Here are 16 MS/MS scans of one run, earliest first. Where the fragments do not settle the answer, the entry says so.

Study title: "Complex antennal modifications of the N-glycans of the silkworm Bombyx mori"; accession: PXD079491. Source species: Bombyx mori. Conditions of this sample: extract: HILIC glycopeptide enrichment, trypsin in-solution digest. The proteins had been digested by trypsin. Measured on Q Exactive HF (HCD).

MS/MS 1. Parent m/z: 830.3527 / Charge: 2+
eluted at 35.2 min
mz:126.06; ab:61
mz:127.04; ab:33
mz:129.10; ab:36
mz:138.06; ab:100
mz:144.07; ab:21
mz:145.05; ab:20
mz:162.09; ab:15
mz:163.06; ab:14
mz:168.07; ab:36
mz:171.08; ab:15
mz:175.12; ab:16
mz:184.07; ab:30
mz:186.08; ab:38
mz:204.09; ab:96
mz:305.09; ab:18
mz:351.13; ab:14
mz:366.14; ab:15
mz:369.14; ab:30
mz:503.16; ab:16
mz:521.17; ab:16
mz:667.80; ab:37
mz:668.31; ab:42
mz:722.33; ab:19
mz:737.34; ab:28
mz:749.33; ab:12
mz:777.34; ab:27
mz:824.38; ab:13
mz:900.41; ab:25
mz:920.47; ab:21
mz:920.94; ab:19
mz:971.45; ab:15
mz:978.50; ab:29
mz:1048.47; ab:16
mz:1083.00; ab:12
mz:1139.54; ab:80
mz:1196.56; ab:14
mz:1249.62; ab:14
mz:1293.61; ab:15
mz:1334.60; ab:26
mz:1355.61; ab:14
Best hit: [+57.0215]-SC[+57.0215]SEPAAYGGGTGSSSK
Probability: 0.35
Other possibilities: anything else - 0.65
Measured neutral mass: 1658.691 Da
Peak identities: 737.34 is y9, 900.41 is y10, 971.45 is y11, 1139.54 is y13, 1355.61 is y15, 305.09 is b2, 521.17 is b4, 129.10 is y1-H2O, 503.16 is b4-H2O

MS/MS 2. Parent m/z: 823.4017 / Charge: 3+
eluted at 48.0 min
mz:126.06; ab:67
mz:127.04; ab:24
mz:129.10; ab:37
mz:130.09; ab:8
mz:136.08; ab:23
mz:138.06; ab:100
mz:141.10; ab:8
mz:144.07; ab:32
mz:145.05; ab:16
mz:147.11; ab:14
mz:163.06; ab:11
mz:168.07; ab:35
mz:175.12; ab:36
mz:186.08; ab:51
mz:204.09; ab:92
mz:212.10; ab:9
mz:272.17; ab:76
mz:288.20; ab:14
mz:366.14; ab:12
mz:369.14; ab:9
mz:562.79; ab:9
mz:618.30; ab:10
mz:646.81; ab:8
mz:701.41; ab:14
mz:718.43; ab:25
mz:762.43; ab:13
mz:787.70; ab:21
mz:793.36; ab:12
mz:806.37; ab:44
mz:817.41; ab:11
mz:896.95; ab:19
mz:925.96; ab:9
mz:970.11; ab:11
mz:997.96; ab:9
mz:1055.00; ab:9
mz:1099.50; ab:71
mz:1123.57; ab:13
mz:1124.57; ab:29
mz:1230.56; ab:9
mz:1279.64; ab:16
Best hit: TNTHKPDDVPAPNTYSPDK[+57.0215]ADK
Probability: 0.10
Other possibilities: TNTHKPDDVPAPNTYSPD[+57.0215]KADK - 0.05; TNTHKPDDVPAPNTYSPDKAD[+57.0215]K - 0.05; TNTH[+57.0215]KPDDVPAPNTYSPDKADK - 0.05; anything else - 0.75
The fragments leave the site open.
Measured neutral mass: 2467.183 Da
Peak identities (best match): 147.11 is y1, 817.41 is y7, 646.81 is y11^2, 129.10 is y1-H2O, 130.09 is y1-NH3, 136.08 is Imm-Y

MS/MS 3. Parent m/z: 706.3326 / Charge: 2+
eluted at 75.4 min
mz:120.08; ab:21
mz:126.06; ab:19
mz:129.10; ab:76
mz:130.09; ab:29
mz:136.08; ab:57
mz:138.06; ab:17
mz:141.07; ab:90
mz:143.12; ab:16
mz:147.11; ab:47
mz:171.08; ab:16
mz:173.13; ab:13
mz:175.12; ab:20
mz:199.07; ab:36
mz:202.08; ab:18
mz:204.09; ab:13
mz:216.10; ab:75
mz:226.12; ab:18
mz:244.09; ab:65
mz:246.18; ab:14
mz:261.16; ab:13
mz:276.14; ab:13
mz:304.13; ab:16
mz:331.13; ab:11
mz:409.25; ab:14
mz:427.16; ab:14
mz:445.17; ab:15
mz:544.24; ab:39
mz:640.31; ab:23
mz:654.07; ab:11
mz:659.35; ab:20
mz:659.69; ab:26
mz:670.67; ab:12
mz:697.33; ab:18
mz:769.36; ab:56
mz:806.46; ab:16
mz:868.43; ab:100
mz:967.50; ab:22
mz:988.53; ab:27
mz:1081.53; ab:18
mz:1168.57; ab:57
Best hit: [+57.0215]-GESNVVEC[+57.0215]AYVK
Probability: 0.70
Other possibilities: anything else - 0.30
Measured neutral mass: 1410.651 Da
Peak identities: 147.11 is y1, 246.18 is y2, 409.25 is y3, 640.31 is y5, 769.36 is y6, 868.43 is y7, 967.50 is y8, 1081.53 is y9, 1168.57 is y10, 244.09 is b2, 331.13 is b3, 445.17 is b4, 544.24 is b5, 129.10 is y1-H2O, 130.09 is y1-NH3, 427.16 is b4-H2O, 216.10 is a2, 697.33 is prec-H2O^2, 202.08 is internal-SN, 136.08 is Imm-Y

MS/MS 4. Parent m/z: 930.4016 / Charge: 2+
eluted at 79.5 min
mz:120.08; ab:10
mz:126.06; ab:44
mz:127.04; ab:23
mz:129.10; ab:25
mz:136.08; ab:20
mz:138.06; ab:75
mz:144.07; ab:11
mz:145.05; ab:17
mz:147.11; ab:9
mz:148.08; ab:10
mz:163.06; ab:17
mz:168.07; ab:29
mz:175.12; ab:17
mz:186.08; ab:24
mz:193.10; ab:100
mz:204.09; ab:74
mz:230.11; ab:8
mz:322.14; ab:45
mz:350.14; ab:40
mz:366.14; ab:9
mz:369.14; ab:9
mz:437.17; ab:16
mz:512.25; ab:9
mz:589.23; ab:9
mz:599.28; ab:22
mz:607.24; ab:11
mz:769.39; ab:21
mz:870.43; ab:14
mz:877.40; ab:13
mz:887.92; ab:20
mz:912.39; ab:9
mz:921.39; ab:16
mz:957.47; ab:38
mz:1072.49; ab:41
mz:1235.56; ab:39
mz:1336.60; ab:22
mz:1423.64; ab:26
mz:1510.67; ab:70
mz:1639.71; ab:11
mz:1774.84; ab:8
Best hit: [+57.0215]-YESSTYDSTGLSSYSR
Probability: 0.80
Other possibilities: anything else - 0.20
Measured neutral mass: 1858.789 Da
Peak identities: 175.12 is y1, 512.25 is y4, 599.28 is y5, 769.39 is y7, 870.43 is y8, 957.47 is y9, 1072.49 is y10, 1235.56 is y11, 1336.60 is y12, 1423.64 is y13, 1510.67 is y14, 1639.71 is y15, 350.14 is b2, 437.17 is b3, 607.24 is b5-H2O, 193.10 is a1, 322.14 is a2, 921.39 is prec-H2O^2, 136.08 is Imm-Y

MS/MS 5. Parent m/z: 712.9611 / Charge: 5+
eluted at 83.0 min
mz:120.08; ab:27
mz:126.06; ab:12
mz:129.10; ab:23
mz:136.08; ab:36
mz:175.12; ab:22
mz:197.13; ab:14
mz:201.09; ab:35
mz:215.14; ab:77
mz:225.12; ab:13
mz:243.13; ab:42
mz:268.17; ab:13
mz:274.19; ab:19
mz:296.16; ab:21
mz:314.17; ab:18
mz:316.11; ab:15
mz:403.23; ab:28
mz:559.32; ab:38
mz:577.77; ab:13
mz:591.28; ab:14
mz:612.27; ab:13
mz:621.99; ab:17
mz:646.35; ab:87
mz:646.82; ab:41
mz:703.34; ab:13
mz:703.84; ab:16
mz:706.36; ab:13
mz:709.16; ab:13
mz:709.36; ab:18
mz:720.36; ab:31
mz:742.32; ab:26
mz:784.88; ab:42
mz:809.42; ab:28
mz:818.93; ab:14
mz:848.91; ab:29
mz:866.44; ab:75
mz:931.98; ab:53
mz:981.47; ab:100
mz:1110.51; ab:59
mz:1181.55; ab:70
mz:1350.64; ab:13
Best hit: RPQDNLRPEGEFEQPEQEEWRPADRPKPK with an M+2 precursor
Probability: 0.60
Other possibilities: anything else - 0.40
Measured neutral mass: 3559.769 Da (M+2 peak)
Peak identities: 818.93 is y13^2, 931.98 is y15^2, 646.82 is b11^2, 720.36 is b12^2, 784.88 is b13^2, 848.91 is b14^2, 129.10 is y1-H2O, 709.16 is prec-NH3^5, 316.11 is internal-EGE, 120.08 is Imm-F, 709.36 is prec-NH3^5 M+1

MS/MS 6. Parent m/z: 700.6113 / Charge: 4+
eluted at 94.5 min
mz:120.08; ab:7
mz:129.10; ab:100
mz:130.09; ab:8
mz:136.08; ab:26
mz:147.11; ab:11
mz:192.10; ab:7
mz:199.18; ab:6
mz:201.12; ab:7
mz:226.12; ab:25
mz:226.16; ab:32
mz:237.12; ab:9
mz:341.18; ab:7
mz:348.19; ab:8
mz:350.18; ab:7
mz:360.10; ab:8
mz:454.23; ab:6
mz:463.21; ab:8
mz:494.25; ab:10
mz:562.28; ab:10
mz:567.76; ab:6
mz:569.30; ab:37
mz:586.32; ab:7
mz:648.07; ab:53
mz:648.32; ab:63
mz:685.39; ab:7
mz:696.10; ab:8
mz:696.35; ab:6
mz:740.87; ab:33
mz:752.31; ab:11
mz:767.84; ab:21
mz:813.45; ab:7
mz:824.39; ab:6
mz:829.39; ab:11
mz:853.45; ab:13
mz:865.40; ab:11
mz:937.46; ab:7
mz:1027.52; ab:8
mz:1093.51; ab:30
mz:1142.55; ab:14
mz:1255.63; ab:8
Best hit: YTKDEDIIDPKPQLN[+0.9840]GGTLHVDSNK with an M+1 precursor
Probability: 0.90
Modifications: deamidation on N15
Share of listed intensity explained: 68%
Measured neutral mass: 2798.416 Da (M+1 peak)
Order not shown by the fragments: Y1-D6, I8-D9, P10-K11, P12-Q13, G16-L19, S23-N24
Peak identities: 147.11 is y1, 348.19 is y3, 463.21 is y4, 562.28 is y5, 350.18 is y6^2, 1027.52 is y10, 1142.55 is y11, 1255.63 is y12, 740.87 is y14^2, 494.25 is y14^3, 853.45 is y16^2, 569.30 is y16^3, 752.31 is b6, 865.40 is b7, 1093.51 is b9, 129.10 is y1-H2O, 130.09 is y1-NH3, 237.12 is a2, 696.10 is prec-NH3^4, 226.12 is internal-PQ, 226.16 is internal-PK, 341.18 is internal-DPK, 360.10 is internal-DED, 454.23 is internal-PQLN[+0.9840], 136.08 is Imm-Y, 696.35 is prec-NH3^4 M+1

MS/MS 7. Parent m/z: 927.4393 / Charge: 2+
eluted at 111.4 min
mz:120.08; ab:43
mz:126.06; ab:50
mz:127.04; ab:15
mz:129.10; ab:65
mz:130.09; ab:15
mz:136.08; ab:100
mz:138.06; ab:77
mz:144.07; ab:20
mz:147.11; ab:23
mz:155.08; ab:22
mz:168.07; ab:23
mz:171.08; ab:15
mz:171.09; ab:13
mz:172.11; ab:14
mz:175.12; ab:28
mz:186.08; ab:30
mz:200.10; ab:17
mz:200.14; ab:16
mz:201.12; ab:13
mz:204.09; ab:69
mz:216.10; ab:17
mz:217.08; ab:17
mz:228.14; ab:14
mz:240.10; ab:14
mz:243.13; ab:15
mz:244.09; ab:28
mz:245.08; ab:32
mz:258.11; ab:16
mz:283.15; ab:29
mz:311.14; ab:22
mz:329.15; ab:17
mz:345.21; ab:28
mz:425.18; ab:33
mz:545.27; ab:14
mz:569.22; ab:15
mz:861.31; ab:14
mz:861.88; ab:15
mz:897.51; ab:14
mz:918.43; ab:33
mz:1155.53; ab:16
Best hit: QAEQELSDAHEQLNEL
Probability: 0.75
Other possibilities: anything else - 0.25
Measured neutral mass: 1852.864 Da
Peak identities: 1155.53 is y10, 200.10 is b2, 329.15 is b3, 861.88 is b15^2, 243.13 is y2-H2O, 311.14 is b3-H2O, 569.22 is b5-NH3, 172.11 is a2, 918.43 is prec-H2O^2

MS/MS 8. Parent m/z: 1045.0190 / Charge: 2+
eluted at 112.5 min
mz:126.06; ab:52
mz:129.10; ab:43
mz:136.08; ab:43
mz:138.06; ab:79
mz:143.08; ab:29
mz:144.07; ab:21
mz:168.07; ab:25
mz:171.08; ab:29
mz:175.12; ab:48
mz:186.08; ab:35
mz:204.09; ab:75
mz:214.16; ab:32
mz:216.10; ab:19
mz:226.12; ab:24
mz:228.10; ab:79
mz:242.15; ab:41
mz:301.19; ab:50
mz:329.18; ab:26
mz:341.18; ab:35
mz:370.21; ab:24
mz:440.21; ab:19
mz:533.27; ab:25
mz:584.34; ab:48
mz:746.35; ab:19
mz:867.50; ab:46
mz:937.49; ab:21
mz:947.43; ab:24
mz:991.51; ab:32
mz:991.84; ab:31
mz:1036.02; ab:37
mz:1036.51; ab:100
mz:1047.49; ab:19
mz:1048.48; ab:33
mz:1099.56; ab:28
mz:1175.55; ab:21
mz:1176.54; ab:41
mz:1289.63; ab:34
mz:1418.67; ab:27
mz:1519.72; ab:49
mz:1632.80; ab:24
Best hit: QSLQLTEIQTHYDEVQ[+0.9840]R
Probability: 0.90
Modifications: deamidation on Q16
Error: +5.3 ppm
Share of listed intensity explained: 39%
Measured neutral mass: 2088.023 Da
Order not shown by the fragments: Q1-S2, H11-Q16
Peak identities: 175.12 is y1, 947.43 is y7, 1048.48 is y8, 1176.54 is y9, 1289.63 is y10, 1418.67 is y11, 1519.72 is y12, 1632.80 is y13, 216.10 is b2, 329.18 is b3, 440.21 is b4-NH3, 301.19 is a3, 1036.02 is prec-H2O^2, 1036.51 is prec-NH3^2, 136.08 is Imm-Y

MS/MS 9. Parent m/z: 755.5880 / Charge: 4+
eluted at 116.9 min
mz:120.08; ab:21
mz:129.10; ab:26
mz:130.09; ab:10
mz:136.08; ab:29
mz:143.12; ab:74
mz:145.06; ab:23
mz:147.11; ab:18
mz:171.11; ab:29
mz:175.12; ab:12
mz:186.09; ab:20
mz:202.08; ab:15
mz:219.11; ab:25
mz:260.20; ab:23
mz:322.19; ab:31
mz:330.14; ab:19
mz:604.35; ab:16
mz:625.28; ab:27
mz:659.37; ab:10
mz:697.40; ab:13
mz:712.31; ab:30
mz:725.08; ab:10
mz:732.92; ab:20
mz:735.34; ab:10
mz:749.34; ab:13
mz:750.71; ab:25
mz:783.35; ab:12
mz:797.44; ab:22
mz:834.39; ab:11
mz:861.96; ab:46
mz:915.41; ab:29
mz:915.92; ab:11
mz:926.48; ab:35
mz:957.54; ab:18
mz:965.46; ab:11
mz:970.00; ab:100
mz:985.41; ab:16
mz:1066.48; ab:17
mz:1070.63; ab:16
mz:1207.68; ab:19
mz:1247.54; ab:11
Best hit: no peptide assigned
Measured neutral mass: 3018.323 Da

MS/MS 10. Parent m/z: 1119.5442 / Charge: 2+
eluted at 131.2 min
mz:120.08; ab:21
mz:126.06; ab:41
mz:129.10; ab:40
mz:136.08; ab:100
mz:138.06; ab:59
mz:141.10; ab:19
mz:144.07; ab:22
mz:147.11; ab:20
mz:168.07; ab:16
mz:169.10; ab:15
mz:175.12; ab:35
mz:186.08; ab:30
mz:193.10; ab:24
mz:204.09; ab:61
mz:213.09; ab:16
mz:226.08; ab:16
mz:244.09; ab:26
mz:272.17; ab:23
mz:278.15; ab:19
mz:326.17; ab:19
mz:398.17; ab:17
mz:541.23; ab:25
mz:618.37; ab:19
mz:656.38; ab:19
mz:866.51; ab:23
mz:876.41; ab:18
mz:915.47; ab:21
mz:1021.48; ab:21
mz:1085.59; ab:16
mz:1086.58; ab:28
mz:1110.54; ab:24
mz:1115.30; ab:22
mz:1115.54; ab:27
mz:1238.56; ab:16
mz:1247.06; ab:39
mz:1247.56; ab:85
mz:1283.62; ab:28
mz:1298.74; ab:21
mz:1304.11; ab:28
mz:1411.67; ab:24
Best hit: APENEATIQYVQC[+57.0215]DGLAVMK with an M+1 precursor
Probability: 0.90
Modifications: carbamidomethylation on C13
Share of listed intensity explained: 31%
Measured neutral mass: 2237.074 Da (M+1 peak)
Order not shown by the fragments: A1-P2, E3-E5, A6-I8, Y10-V11, Q12-D14, G15-V18
Peak identities: 147.11 is y1, 278.15 is y2, 618.37 is y6, 1021.48 is y9, 1283.62 is y11, 1411.67 is y12, 169.10 is b2, 541.23 is b5, 129.10 is y1-H2O, 876.41 is y8-NH3, 141.10 is a2, 136.08 is Imm-Y

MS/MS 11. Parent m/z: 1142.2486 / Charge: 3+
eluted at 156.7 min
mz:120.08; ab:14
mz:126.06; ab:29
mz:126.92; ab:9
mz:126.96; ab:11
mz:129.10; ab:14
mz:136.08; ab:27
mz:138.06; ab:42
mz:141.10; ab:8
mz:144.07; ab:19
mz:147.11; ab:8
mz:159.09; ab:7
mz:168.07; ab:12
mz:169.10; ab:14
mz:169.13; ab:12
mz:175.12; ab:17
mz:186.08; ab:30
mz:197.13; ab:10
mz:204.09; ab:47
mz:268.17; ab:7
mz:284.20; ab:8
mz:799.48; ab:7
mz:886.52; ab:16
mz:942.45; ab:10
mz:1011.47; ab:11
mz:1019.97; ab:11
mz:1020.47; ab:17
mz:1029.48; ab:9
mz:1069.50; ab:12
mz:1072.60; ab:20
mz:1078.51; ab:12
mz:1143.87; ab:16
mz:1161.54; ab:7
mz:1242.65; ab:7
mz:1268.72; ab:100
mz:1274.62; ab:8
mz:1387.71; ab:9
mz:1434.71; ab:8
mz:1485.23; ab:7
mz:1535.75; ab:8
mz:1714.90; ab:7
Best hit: LGIATTSC[+57.0215]HGYIIGEHGDSSVPVWSAVNIAGVR with an M+1 precursor
Probability: 0.90
Modifications: carbamidomethylation on C8
Share of listed intensity explained: 46%
Measured neutral mass: 3423.724 Da (M+1 peak)
Order not shown by the fragments: L1-I3, A4-Y11, G14-V21, P22-V23, A26-V32
Peak identities: 175.12 is y1, 799.48 is y8, 886.52 is y9, 1072.60 is y10, 1268.72 is y12, 284.20 is b3, 1161.54 is b11, 1274.62 is b12, 1387.71 is b13, 1078.51 is b21^2, 1019.97 is b20-H2O^2, 1069.50 is b21-H2O^2, 169.13 is internal-VP-CO, 197.13 is internal-VP, 136.08 is Imm-Y, 159.09 is Imm-W, 1020.47 is b20-H2O^2 M+1

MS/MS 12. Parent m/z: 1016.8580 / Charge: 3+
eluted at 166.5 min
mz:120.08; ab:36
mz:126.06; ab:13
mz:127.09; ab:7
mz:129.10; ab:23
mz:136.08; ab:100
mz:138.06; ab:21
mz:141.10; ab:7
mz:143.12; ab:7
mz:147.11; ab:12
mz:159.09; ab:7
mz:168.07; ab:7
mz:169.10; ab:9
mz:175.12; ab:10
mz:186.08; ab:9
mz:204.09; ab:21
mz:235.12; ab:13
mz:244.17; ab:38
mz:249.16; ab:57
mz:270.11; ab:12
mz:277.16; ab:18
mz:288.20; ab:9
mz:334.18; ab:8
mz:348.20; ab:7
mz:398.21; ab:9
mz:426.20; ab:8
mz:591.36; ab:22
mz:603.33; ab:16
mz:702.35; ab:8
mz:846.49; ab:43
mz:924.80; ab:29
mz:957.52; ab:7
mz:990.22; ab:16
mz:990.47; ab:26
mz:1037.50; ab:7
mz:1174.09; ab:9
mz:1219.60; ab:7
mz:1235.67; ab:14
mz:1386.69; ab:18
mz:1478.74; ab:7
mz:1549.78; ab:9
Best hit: YIGPDGVTYAVTYVANEGGFQPSAPHIPK
Probability: 0.90
Modifications: none
Error: +16.2 ppm
Share of listed intensity explained: 76%
Measured neutral mass: 3047.552 Da
Order not shown by the fragments: Y1-I2, P4-V7, T8-A10, V11-V14, N16-E17, G18-Q21, P22-A24, P25-I27
Peak identities: 147.11 is y1, 244.17 is y2, 591.36 is y5, 846.49 is y8, 1235.67 is y12, 1478.74 is y14, 1549.78 is y15, 1174.09 is y22^2, 1386.69 is y27^2, 924.80 is y27^3, 277.16 is b2, 334.18 is b3, 702.35 is b7, 1037.50 is b10, 129.10 is y1-H2O, 957.52 is y9-NH3, 1219.60 is b12-H2O, 249.16 is a2, 141.10 is internal-AP-CO, 169.10 is internal-AP, 235.12 is internal-PH, 270.11 is internal-GPD, 348.20 is internal-PHI, 603.33 is internal-PSAPHI, 120.08 is Imm-F, 136.08 is Imm-Y

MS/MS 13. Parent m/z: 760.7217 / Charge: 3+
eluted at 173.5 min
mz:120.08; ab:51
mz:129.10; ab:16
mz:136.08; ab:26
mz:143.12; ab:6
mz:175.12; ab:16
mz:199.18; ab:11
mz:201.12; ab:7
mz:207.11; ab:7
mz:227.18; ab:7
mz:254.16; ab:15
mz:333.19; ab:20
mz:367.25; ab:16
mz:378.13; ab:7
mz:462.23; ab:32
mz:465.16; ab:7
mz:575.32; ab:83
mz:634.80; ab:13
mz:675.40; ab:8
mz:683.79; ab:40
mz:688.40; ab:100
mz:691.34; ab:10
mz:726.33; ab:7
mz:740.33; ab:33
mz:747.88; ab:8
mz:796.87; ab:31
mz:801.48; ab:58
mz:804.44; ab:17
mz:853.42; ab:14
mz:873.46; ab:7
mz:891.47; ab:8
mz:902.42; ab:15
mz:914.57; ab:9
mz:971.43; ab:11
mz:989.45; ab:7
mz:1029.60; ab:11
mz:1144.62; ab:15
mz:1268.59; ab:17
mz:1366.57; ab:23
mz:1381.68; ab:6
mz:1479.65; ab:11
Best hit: RPLPAS[+79.9663]AESFDDLLIIESAR
Probability: 0.95
Modifications: phosphorylation on S6
Error: +10.3 ppm
Share of listed intensity explained: 91%
Measured neutral mass: 2279.143 Da
Order not shown by the fragments: R1-P2, P4-E8, S18-A19
Peak identities: 175.12 is y1, 333.19 is y3, 462.23 is y4, 575.32 is y5, 688.40 is y6, 801.48 is y7, 914.57 is y8, 1029.60 is y9, 1144.62 is y10, 254.16 is b2, 367.25 is b3, 902.42 is b8, 989.45 is b9, 1366.57 is b12, 683.79 is b12^2, 1479.65 is b13, 740.33 is b13^2, 796.87 is b14^2, 853.42 is b15^2, 675.40 is b7-H3PO4, 804.44 is b8-H3PO4, 891.47 is b9-H3PO4, 971.43 is b9-H2O, 1268.59 is b12-H3PO4, 634.80 is b12-H3PO4^2, 1381.68 is b13-H3PO4, 691.34 is b13-H3PO4^2, 747.88 is b14-H3PO4^2, 199.18 is internal-LL-CO, 227.18 is internal-LL, 378.13 is internal-FDD, 465.16 is internal-SFDD, 120.08 is Imm-F

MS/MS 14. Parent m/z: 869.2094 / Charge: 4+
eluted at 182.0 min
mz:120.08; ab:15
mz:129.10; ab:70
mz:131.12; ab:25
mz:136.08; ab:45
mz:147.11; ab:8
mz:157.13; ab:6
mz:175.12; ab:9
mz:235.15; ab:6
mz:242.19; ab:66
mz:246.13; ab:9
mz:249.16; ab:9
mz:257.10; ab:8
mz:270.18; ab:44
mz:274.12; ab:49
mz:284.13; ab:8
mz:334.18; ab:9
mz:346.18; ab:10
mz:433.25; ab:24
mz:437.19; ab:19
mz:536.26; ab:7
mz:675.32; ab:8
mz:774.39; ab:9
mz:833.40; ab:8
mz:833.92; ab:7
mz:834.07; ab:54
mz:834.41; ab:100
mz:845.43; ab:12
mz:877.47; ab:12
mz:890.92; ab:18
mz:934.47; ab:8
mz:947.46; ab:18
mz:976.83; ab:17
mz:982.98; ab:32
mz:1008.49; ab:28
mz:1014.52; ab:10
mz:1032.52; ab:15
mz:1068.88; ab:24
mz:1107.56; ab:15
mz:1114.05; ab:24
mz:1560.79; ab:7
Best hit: [+57.0215]-VLYLGAASGTTVSHVSDVVGPEGLVYAVEFSHR
Probability: 0.35
Other possibilities: anything else - 0.65
Measured neutral mass: 3472.808 Da
Peak identities: 175.12 is y1, 675.32 is y5, 774.39 is y6, 845.43 is y7, 1008.49 is y8, 1107.56 is y9, 1560.79 is y14, 976.83 is y29^3, 1014.52 is y30^3, 1068.88 is y31^3, 270.18 is b2, 433.25 is b3, 129.10 is a1, 242.19 is a2, 284.13 is internal-GPE, 334.18 is internal-YLG, 120.08 is Imm-F, 136.08 is Imm-Y

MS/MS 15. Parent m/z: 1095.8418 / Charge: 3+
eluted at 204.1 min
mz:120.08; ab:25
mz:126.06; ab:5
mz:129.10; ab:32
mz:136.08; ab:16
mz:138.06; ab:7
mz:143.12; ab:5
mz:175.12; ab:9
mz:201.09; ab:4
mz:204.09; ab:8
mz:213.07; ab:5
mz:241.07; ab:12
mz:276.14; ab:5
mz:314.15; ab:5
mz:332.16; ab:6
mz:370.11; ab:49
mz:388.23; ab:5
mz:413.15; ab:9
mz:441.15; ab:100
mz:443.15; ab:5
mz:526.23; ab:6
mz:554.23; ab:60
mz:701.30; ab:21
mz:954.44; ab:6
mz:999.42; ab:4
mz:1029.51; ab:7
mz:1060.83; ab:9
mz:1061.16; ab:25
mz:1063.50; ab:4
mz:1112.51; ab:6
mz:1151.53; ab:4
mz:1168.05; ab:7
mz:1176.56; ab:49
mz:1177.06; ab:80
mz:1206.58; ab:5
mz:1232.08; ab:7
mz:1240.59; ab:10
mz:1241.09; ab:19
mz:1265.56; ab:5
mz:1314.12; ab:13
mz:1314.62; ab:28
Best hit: SSTGGDTAGELTAALSETVSALDSGGSSAC[+57.0215]GVAAAR with an M+1 precursor
Probability: 0.50
Other possibilities: anything else - 0.50
Measured neutral mass: 3284.504 Da (M+1 peak)
Peak identities: 175.12 is y1, 388.23 is y4, 1063.50 is y12, 1265.56 is y14, 1314.62 is b15-H2O

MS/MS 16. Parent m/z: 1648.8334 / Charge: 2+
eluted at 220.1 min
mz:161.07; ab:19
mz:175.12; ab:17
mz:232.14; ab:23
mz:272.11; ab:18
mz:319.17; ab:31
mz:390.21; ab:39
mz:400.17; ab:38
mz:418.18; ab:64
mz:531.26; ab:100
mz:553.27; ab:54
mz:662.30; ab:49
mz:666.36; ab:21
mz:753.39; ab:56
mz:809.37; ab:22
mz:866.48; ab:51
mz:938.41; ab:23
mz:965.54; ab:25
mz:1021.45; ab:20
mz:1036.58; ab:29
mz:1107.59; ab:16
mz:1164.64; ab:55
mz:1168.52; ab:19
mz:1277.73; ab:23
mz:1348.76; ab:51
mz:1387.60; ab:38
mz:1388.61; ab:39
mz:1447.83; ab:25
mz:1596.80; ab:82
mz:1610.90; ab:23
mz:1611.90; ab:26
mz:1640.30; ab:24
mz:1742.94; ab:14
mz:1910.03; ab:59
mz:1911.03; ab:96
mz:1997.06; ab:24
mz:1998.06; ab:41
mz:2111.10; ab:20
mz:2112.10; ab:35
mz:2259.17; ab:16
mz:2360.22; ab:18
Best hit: [+57.0215]-MTQIMFETFNSPAMYVAIQAVLSLYASGR
Probability: 0.75
Other possibilities: anything else - 0.25
Measured neutral mass: 3295.652 Da
Peak identities: 175.12 is y1, 232.14 is y2, 319.17 is y3, 390.21 is y4, 553.27 is y5, 666.36 is y6, 753.39 is y7, 866.48 is y8, 965.54 is y9, 1036.58 is y10, 1164.64 is y11, 1277.73 is y12, 1348.76 is y13, 1447.83 is y14, 1610.90 is y15, 1910.03 is y18, 1997.06 is y19, 2111.10 is y20, 418.18 is b3, 531.26 is b4, 662.30 is b5, 809.37 is b6, 938.41 is b7, 1387.60 is b11, 272.11 is b2-H2O, 400.17 is b3-H2O, 1021.45 is b8-H2O, 1168.52 is b9-H2O, 161.07 is a1, 1640.30 is prec-NH3^2, 1388.61 is b11 M+1, 1611.90 is y15 M+1, 1911.03 is y18 M+1, 1998.06 is y19 M+1, 2112.10 is y20 M+1